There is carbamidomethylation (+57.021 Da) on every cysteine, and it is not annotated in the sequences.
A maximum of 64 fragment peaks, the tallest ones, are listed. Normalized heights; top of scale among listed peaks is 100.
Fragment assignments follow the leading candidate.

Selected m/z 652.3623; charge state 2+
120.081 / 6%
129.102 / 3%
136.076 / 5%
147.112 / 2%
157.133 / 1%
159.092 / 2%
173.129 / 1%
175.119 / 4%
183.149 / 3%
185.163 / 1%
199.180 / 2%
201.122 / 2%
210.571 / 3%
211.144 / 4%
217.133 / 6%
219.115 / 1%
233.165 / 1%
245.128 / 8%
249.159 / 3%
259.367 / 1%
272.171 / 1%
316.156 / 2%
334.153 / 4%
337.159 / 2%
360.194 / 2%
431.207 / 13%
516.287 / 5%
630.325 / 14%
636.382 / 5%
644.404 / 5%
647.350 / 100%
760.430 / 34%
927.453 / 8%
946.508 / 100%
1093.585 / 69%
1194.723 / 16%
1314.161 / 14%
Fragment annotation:
imm(F) 120.081
imm(W) 159.092
y1 175.119
a2 183.149
b2 211.144
int(PF-CO) 217.133
int(PF) 245.128
int(FW) 334.153
int(PFW) 431.207
y5-NH3 630.325
y5 647.350
y6 760.430
y7 946.508
y8 1093.585
Proposed peptide: IPFWIPFVER - 99%
Chemical formula: C67H94N14O13
Bond coverage: 5 of 9
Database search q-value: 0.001

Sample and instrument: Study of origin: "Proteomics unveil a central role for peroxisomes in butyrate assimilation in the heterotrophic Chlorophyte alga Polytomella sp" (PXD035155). Organism of origin: Polytomella sp. SAG 198.80. Sample details: strain: SAG 198.80; material: cells; medium: HAP medium with acetate (1 gC/L); time: exponential growth phase. The protease used was trypsin. Acquisition was done on Q Exactive HF.